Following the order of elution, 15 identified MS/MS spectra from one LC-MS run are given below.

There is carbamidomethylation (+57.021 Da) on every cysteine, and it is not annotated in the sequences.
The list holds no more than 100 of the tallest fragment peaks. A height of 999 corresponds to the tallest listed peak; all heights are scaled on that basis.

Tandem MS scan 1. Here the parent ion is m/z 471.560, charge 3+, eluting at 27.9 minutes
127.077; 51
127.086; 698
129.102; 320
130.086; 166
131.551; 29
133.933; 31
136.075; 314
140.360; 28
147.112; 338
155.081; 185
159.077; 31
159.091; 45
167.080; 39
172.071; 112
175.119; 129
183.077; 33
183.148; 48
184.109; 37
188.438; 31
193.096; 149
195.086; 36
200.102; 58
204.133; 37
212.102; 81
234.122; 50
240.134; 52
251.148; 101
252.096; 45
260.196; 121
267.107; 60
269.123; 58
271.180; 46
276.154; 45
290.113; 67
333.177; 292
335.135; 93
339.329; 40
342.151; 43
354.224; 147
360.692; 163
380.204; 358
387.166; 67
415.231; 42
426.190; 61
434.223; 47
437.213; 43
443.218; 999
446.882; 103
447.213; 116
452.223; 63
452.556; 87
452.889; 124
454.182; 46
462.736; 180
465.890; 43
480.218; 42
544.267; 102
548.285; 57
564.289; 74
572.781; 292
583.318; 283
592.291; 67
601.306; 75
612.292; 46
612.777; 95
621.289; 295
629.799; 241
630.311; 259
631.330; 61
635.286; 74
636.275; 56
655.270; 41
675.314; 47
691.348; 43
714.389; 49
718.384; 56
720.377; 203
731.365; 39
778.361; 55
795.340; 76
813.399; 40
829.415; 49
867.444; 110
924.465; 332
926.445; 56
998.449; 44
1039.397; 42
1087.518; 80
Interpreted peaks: y1 +K (147.112) | y2 +E (276.154) | y3 +G (333.177) | y5 +LH (583.318) | y6 +H (720.377) | y6^2 (360.692) | y7 +F (867.444) | y7^2 (434.223) | y8 +G (924.465) | y8^2 (462.736) | y9 +Y (1087.518) | y9^2 (544.267) | y10^2 +G (572.781) | y11^2 +N (629.799) | y12^3 +P (452.556) | b2 +GP (155.081) | b3 +N (269.123) | y1-H2O (129.102) | y1-NH3 (130.086) | y4-H2O (452.223) | y11-NH3^2 (621.289) | b3-NH3 (252.096) | a2 (127.086) | NG internal (172.071) | PN-CO internal (184.109) | HG internal (195.086) | PN internal (212.102) | HL internal (251.148) | NGY internal (335.135) | LHGE internal (437.213) | PNGYGF internal (636.275) | Y immonium (136.075) | y12^3 13C (452.889)
Assignment: GPNGYGFHLHGEK
Probability: 99%
Other possibilities: none

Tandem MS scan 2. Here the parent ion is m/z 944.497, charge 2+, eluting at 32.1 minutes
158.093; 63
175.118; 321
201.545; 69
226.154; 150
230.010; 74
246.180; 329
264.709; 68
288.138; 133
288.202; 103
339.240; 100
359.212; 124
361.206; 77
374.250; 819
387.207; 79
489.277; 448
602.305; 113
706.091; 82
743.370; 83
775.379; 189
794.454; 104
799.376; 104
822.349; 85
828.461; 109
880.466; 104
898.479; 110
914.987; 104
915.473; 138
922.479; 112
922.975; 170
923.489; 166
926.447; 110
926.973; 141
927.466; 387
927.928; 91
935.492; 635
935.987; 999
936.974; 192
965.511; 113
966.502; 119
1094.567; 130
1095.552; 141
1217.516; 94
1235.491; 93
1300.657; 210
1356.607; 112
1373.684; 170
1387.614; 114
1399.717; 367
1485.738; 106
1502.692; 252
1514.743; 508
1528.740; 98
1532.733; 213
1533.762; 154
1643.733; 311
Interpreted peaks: y1 +R (175.118) | y3 +KA (374.250) | y4 +D (489.277) | y8 (965.511) | y9 +E (1094.567) | y13^2 (775.379) | b3 +LPK (339.240) | b7 (794.454) | b8 +E (923.489) | b12 (1399.717) | b13 +D (1514.743) | y1-NH3 (158.093) | y13-NH3 (1532.733) | prec-H2O^2 (935.492) | prec-NH3^2 (935.987) | PK internal (226.154)
Assignment: LPKPSRDELFTDDKAR
Probability: 90%
Other possibilities: none

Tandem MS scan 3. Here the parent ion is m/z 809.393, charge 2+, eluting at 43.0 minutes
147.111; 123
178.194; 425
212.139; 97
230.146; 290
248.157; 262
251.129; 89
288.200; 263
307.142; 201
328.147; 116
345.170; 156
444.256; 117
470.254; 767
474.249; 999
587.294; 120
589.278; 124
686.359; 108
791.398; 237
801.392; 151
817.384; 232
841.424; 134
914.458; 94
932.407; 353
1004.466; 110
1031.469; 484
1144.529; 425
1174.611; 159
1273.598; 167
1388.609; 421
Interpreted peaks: y1 +K (147.111) | y2 +T (248.157) | y4 +PE (474.249) | y5 +D (589.278) | y7 +ID (817.384) | y8 +D (932.407) | y9 +V (1031.469) | y11 +EI (1273.598) | y12 +D (1388.609) | b2 +TK (230.146) | b3 +D (345.170) | b5 +EI (587.294) | b6 +V (686.359) | b7 +D (801.392) | b8 +I (914.458) | b10 +DD (1144.529) | b2-H2O (212.139) | b3-NH3 (328.147)
Assignment: TKDEIVDIDDPETK
Probability: 99%
Other possibilities: none

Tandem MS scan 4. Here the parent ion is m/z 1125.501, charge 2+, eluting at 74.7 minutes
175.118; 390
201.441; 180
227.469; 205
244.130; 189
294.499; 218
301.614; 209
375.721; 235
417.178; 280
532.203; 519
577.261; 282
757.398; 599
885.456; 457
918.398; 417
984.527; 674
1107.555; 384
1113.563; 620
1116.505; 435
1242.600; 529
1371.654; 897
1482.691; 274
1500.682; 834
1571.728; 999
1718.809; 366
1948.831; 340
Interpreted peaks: y1 +R (175.118) | y6 (757.398) | y7 +Q (885.456) | y8 +V (984.527) | y9 +E (1113.563) | y10 +E (1242.600) | y11 +E (1371.654) | y12 +E (1500.682) | y13 +A (1571.728) | y14 +F (1718.809) | y16 +DD (1948.831) | b3 +[Acetyl]-MKD (417.178) | b4 +D (532.203) | y12-H2O (1482.691) | prec-H2O^2 (1116.505) | KD internal (244.130)
Assignment: [Acetyl]-MKDDFAEEEEVQSFGYKR
Probability: 99%
Other possibilities: none

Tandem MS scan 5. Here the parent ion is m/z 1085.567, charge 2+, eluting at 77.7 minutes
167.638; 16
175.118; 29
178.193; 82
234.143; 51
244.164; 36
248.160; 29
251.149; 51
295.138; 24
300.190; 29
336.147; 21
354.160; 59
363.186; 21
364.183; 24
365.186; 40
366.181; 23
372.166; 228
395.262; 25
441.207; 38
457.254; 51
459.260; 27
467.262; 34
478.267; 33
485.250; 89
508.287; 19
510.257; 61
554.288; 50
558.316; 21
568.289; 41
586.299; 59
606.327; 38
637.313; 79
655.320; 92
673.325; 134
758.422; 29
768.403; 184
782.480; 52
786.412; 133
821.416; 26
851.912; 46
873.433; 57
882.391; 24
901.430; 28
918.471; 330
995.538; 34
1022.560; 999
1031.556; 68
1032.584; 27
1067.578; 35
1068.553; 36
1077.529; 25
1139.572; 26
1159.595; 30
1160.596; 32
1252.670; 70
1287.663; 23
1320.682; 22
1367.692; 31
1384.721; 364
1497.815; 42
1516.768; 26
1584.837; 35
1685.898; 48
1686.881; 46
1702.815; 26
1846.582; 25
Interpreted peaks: y2 +SK (234.143) | y3 +M (365.186) | y4 +L (478.267) | y5 +Q (606.327) | y7 +SQ (821.416) | y8 +P (918.471) | y9 +L (1031.556) | y10 +Q (1159.595) | y11 +Q (1287.663) | y12 +P (1384.721) | y13 +L (1497.815) | y14 +S (1584.837) | y15 +T (1685.898) | b3 +FSH (372.166) | b4 +L (485.250) | b5 +T (586.299) | b6 +S (673.325) | b7 +L (786.412) | b10 +PQQ (1139.572) | b11 +L (1252.670) | y8-NH3 (901.430) | y12-NH3 (1367.692) | b3-H2O (354.160) | b5-H2O (568.289) | b6-H2O (655.320) | b7-H2O (768.403) | a4 (457.254) | a7 (758.422) | HL internal (251.149) | PSQQ internal (441.207) | LPQQ internal (467.262) | PSQQL internal (554.288) | y10 13C (1160.596)
Assignment: FSHLTSLPQQLPSQQLMSK
Probability: 99%
Other possibilities: none

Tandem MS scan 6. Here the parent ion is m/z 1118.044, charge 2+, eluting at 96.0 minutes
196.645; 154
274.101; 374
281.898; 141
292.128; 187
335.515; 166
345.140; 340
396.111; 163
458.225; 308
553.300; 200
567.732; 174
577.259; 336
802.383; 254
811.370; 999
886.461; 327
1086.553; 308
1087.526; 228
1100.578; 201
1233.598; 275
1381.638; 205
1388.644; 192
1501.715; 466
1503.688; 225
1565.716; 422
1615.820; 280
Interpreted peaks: y4 (577.259) | y6 +PH (811.370) | y9 +FFK (1233.598) | y12 +NAM[Oxidation] (1565.716) | b3 +TDG (274.101) | b4 +A (345.140) | b5 +L (458.225) | y12-CH4SO (1501.715) | b6-H2O (553.300)
Assignment: TDGALLVNAM[Oxidation]FFKPHWDEK
Probability: 90%
Other possibilities: none

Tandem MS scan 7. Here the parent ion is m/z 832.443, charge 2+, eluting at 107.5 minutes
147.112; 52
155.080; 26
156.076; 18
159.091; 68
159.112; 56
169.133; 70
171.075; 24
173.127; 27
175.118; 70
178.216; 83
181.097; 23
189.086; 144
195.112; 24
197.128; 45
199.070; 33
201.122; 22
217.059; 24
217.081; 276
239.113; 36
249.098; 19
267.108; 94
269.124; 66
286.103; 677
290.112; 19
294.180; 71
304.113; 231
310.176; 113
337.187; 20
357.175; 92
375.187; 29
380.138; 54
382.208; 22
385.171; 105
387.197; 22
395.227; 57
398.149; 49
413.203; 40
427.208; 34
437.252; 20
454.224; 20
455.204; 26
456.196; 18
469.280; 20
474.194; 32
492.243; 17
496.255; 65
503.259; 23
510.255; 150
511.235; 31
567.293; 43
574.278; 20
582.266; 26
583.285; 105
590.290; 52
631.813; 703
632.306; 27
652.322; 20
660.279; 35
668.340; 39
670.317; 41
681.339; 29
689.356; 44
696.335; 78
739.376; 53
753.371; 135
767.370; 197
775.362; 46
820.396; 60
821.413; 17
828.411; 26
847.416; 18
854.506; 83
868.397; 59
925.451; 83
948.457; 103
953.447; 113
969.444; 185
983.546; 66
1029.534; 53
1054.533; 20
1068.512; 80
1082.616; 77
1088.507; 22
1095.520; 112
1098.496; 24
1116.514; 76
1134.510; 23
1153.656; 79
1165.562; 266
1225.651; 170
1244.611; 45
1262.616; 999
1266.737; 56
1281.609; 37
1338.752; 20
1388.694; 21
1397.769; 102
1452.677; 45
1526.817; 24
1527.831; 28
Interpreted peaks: y1 +R (175.118) | y7 (854.506) | y8 +E (983.546) | y9 +V (1082.616) | y10 +A (1153.656) | y11 +L (1266.737) | y12 +M (1397.769) | y13 +E (1526.817) | b2 +HE (267.108) | b3 +M (398.149) | b4 +L (511.235) | b5 +A (582.266) | b6 +V (681.339) | b8^2 +EP (454.224) | b11^2 +INE (632.306) | b2-H2O (249.098) | b3-H2O (380.138) | a2 (239.113) | y13 13C (1527.831)
Assignment: HEMLAVEPINELLR
Probability: 90%
Other possibilities: none
Likely co-fragmented peptide: SESVPPVTDWAWYK/2 at m/z 832.90, with y1 (147.112) | b2 (217.081) | b3 (304.113) | y2 (310.176) | y3 (496.255) | y4 (567.293) | y5 (753.371) | y6 (868.397) | y7 (969.444) | y8 (1068.512) | y9 (1165.562) | y10 (1262.616)

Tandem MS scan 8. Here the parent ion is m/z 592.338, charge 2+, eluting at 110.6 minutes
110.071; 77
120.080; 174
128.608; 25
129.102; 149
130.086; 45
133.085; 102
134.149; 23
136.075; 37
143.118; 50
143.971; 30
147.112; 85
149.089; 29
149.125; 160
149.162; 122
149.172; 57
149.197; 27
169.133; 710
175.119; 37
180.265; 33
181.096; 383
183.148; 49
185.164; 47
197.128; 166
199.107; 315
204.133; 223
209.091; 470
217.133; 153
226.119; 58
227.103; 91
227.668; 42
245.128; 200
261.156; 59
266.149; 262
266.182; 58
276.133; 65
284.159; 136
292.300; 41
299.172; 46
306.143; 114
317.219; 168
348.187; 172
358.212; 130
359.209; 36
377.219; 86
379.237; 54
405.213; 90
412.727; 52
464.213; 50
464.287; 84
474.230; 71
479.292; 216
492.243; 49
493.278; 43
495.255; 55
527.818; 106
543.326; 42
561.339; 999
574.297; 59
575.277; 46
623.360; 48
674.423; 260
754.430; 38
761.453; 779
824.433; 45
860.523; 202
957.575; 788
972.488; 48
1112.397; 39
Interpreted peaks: y1 +K (147.112) | y2 +G (204.133) | y3 +L (317.219) | y4 +F (464.287) | y5 +P (561.339) | y6 +L (674.423) | y7 +S (761.453) | y8 +V (860.523) | y9 +P (957.575) | y9^2 (479.292) | y10^2 +P (527.818) | b2 +EP (227.103) | y1-H2O (129.102) | y1-NH3 (130.086) | b2-H2O (209.091) | b3-H2O (306.143) | b4-H2O (405.213) | b5-H2O (492.243) | a2 (199.107) | PV-CO internal (169.133) | PV internal (197.128) | PF-CO internal (217.133) | PF internal (245.128) | PVS-H2O internal (266.149) | PVS internal (284.159) | LPF internal (358.212) | F immonium (120.080)
Assignment: EPPVSLPFLGK
Probability: 99%
Other possibilities: none

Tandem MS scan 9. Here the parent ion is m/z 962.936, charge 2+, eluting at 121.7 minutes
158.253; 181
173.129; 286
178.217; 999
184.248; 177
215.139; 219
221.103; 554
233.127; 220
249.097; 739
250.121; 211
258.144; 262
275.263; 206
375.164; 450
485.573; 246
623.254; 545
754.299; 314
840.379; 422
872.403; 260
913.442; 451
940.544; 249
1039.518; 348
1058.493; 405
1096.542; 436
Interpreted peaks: y8 (1058.493) | b2 +[Gln->pyro-Glu]-QH (249.097) | b5 +PYN (623.254) | b6 +M (754.299) | y2-NH3 (258.144) | a2 (221.103) | PYN internal (375.164)
Assignment: [Gln->pyro-Glu]-QHPYNMIMFNYLDQK
Probability: 90%
Other possibilities: none

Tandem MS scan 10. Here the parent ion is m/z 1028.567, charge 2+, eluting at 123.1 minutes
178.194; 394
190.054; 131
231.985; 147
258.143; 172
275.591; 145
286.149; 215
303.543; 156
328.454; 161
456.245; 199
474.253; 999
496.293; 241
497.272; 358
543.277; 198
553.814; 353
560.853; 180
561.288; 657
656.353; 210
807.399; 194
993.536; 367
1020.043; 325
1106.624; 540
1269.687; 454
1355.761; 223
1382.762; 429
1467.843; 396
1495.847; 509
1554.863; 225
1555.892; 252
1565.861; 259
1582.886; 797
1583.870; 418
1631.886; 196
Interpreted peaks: y4 (474.253) | y5 +S (561.288) | b2 +RE (286.149) | b4 +PI (496.293) | b9 (993.536) | b9^2 (497.272) | b10 +I (1106.624) | b10^2 (553.814) | b11 +Y (1269.687) | b12 +L (1382.762) | b13 +L (1495.847) | b14 +S (1582.886) | y2-H2O (258.143) | y4-H2O (456.245) | y5-H2O (543.277) | y6-H2O (656.353) | b14-NH3 (1565.861) | prec-NH3^2 (1020.043)
Assignment: REPIPSLEAIYLLSPTEK
Probability: 90%
Other possibilities: none

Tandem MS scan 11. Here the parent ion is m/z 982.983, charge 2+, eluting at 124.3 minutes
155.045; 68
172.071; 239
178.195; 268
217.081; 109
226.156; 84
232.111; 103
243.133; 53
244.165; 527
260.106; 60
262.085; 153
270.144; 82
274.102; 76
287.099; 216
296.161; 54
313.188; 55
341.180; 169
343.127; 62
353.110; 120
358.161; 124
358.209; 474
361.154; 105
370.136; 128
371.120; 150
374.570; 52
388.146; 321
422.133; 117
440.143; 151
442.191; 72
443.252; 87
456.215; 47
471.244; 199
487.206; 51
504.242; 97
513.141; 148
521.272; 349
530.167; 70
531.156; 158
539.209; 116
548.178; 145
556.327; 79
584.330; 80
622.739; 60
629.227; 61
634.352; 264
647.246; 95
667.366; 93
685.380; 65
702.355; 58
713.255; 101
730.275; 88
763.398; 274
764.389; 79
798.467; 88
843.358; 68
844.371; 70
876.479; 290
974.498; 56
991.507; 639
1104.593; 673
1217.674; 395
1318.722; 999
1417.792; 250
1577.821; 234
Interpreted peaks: y2 +PK (244.165) | y3 +N (358.209) | y4 +Y (521.272) | y5 +L (634.352) | y6 +E (763.398) | y7 +L (876.479) | y8 +D (991.507) | y9 +L (1104.593) | y10 +L (1217.674) | y11 +T (1318.722) | y12 +V (1417.792) | y13 +C (1577.821) | b2 +NG (172.071) | b3 +D (287.099) | b4 +T (388.146) | b5 +C (548.178) | b6 +V (647.246) | y2-H2O (226.156) | y3-NH3 (341.180) | y4-NH3 (504.242) | b2-NH3 (155.045) | b4-H2O (370.136) | b4-NH3 (371.120) | b5-H2O (530.167) | b7-H2O (730.275) | b8-H2O (843.358) | DT internal (217.081) | CV-CO internal (232.111) | LE internal (243.133) | CV internal (260.106) | TC internal (262.085) | GDT internal (274.102) | DLE internal (358.161) | TCV internal (361.154) | TLLD internal (443.252) | LDLE internal (471.244)
Assignment: NGDTCVTLLDLELYNPK
Probability: 99%
Other possibilities: none

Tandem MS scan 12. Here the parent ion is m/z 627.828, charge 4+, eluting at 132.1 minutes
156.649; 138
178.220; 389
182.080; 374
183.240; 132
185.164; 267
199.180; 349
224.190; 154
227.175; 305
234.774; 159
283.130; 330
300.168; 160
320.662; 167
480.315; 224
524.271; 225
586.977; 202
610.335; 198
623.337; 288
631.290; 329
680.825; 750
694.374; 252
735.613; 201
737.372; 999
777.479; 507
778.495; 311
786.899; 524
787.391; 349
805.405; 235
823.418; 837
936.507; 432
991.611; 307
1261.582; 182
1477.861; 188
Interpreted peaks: y10 (1261.582) | y10^2 (631.290) | y11^2 +V (680.825) | y12^2 +L (737.372) | y13^2 +V (786.899) | b5 (524.271) | b6 +V (623.337) | b7 +A (694.374) | b8 +E (823.418) | b9 +I (936.507) | b8-H2O (805.405)
Assignment: SPPELVAEIVLVDDFSDREHLK
Probability: 90%
Other possibilities: none

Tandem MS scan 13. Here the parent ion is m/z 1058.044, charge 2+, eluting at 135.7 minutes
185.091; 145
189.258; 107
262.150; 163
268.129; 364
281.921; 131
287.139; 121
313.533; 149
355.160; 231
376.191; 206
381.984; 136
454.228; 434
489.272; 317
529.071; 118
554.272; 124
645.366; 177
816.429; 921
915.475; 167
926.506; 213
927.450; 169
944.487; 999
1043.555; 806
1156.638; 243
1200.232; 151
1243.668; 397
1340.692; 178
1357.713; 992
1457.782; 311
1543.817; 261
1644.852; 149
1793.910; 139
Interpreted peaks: y2 +SR (262.150) | y3 +N (376.191) | y4 +L (489.272) | y6 +GV (645.366) | y8 +GN (816.429) | y9 +Q (944.487) | y10 +V (1043.555) | y11 +L (1156.638) | y12 +S (1243.668) | y13 +N (1357.713) | y15 +SV (1543.817) | y16 +T (1644.852) | b2 +[Acetyl]-ML (287.139) | y9-NH3 (927.450) | y13-NH3 (1340.692) | PS internal (185.091)
Assignment: [Acetyl]-MLPSTSVNSLVQGNGVLNSR
Probability: 99%
Other possibilities: none

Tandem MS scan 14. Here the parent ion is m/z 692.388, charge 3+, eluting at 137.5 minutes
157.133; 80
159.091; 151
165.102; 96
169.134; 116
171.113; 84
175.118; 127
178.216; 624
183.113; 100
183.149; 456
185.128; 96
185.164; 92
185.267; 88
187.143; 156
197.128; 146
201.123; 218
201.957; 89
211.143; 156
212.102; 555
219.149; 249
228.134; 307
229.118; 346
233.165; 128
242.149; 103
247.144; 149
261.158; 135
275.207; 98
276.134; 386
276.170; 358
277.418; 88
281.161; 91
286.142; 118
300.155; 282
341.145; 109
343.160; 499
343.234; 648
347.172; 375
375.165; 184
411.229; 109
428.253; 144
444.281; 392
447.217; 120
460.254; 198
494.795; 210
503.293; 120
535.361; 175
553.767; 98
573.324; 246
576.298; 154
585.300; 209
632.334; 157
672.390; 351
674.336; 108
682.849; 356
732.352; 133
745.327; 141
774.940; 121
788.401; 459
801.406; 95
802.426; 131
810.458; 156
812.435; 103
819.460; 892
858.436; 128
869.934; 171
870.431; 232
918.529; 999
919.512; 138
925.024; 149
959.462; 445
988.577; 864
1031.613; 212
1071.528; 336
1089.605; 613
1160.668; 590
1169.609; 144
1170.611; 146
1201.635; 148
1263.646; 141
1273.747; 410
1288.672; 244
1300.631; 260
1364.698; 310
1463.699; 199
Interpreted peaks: y2 +KK (275.207) | y4 +FL (535.361) | y8 (988.577) | y8^2 (494.795) | y10 +AT (1160.668) | y11 +L (1273.747) | y13^2 +FQ (774.940) | y14^2 +A (810.458) | b3 +GGL (228.134) | b4 +D (343.160)
Assignment: GGLDLAFQLATPNEIFLKK
Probability: 99%
Other possibilities: none

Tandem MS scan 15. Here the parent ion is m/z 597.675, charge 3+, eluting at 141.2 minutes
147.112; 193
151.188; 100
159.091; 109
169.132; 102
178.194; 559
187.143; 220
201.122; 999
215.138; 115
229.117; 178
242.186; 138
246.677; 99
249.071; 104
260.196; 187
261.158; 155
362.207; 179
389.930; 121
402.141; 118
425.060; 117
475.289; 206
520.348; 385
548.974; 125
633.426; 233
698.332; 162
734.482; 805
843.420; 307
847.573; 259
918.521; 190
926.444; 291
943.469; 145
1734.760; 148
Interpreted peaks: y1 +K (147.112) | y2 +I (260.196) | y3^2 +L (187.143) | y4 +F (520.348) | y5 +L (633.426) | y6 +T (734.482) | y7 +L (847.573) | b2 +DI (229.117) | b7 (843.420) | y2-H2O (242.186) | b8-H2O (926.444) | a2 (201.122) | TL internal (215.138) | LF internal (261.158) | TLF internal (362.207) | LTLF internal (475.289)
Assignment: DILKDEETLTLFLIK
Probability: 99%
Other possibilities: none

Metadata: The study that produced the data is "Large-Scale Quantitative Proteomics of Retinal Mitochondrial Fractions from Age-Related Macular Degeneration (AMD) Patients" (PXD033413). The sample analysed here came from Homo sapiens. Experimental condition: material: retinal pigment epithelium, organelle-enriched fraction; clinical group: no AMD (Minnesota Grading System stage 1). The peptides come from proteins digested with trypsin. Acquisition was done on Orbitrap Fusion Lumos.